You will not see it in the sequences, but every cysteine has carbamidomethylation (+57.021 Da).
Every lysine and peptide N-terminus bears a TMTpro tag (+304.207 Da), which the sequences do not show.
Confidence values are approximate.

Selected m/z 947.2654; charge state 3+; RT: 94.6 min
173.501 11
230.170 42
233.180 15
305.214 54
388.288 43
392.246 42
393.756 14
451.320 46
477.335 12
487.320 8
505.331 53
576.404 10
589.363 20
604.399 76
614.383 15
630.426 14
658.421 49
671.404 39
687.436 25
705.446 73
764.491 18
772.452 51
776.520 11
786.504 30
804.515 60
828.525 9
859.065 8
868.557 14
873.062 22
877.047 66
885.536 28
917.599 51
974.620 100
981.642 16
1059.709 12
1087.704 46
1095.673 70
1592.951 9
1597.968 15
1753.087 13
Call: SLVTVLGIPQKPIITGYK 99%
Modified residues: only the fixed ones
Calculated monoisotopic mass: 2838.7768 Da
Mass error: -0.9 ppm
Cleavages seen: 16 of 17
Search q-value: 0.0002
Source protein: Cell adhesion molecule 3 (Cadm3, Q1WIM3)
Location: 120-137
Species: Rattus norvegicus
Neutral mass: 2838.774 Da
Residues the ladder does not order: P12-I13
Assignments:
173.501 11 ?
230.170 42 ?
233.180 15 ?
305.214 54 whole tag
388.288 43 ?
392.246 42 b1+
393.756 14 ?
451.320 46 y1+
477.335 12 a2+
487.320 8 b2-H2O+
505.331 53 b2+
576.404 10 a3+
589.363 20 ?
604.399 76 b3+
614.383 15 y2+
630.426 14 ?
658.421 49 int PQK
671.404 39 y3+
687.436 25 b4-H2O+
705.446 73 b4+
764.491 18 y8++
772.452 51 y4+
776.520 11 a5+
786.504 30 b5-H2O+
804.515 60 b5+
828.525 9 y9++
859.065 8 ?
868.557 14 int PQKPI
873.062 22 b11++
877.047 66 y10++
885.536 28 y5+
917.599 51 b6+
974.620 100 b7+
981.642 16 int PQKPII
1059.709 12 a8+
1087.704 46 b8+
1095.673 70 y7+
1592.951 9 ?
1597.968 15 ?
1753.087 13 y10+

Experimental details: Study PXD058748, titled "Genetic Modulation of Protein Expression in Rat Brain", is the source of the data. Sample from Rattus norvegicus. Sample conditions: material: whole brain. Digested with trypsin. The measurements used Orbitrap Fusion as the mass spectrometer and HCD for fragmentation.